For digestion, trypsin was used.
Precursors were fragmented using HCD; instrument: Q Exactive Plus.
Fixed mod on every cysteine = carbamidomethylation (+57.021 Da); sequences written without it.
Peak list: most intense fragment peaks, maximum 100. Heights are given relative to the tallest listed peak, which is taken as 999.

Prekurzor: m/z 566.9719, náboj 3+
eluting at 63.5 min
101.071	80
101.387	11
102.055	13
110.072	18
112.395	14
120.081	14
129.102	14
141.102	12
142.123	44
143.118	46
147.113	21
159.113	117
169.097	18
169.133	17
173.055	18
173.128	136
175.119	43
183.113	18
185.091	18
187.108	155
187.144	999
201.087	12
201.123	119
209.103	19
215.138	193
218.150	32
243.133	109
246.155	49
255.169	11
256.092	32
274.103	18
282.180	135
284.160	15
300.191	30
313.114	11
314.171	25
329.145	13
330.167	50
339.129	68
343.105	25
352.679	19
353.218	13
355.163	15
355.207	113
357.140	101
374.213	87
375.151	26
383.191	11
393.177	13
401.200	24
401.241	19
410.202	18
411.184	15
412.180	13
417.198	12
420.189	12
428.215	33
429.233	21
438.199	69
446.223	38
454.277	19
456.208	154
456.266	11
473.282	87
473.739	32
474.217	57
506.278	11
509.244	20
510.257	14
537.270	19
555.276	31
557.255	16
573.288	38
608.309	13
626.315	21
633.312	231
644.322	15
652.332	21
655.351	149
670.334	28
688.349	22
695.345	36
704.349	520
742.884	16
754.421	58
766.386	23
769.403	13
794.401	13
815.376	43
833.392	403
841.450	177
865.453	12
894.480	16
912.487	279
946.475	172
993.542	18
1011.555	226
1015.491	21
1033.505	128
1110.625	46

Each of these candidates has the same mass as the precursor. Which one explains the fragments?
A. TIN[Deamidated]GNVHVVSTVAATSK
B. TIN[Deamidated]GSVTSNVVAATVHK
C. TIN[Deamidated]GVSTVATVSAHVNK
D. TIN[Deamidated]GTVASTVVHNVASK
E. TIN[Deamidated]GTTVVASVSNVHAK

Choice E (TIN[Deamidated]GTTVVASVSNVHAK). Matched b and y ions per candidate: 4 for A, 6 for B, 8 for C, 6 for D and 15 for E.

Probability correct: 99%
Explained peaks: 110.072 is Imm-H, 129.102 is y1-H2O, 147.113 is y1, 187.144 is a2, 201.123 is y2-NH3, 215.138 is b2, 218.150 is y2, 256.092 is int. N[Deamidated]GT-H2O, 274.103 is int. N[Deamidated]GT, 282.180 is int. TVV-H2O, 300.191 is int. TVV, 330.167 is b3, 355.207 is y3, 375.151 is int. N[Deamidated]GTT, 401.241 is int. TTVV, 454.277 is y4, 506.278 is y10++, 655.351 is y6, 670.334 is b7-H2O, 688.349 is b7, 742.884 is y15++, 754.421 is y7, 769.403 is b8-H2O, 841.450 is y8, 894.480 is y9-H2O, 912.487 is y9, 993.542 is y10-H2O, 1011.555 is y10, 1110.625 is y11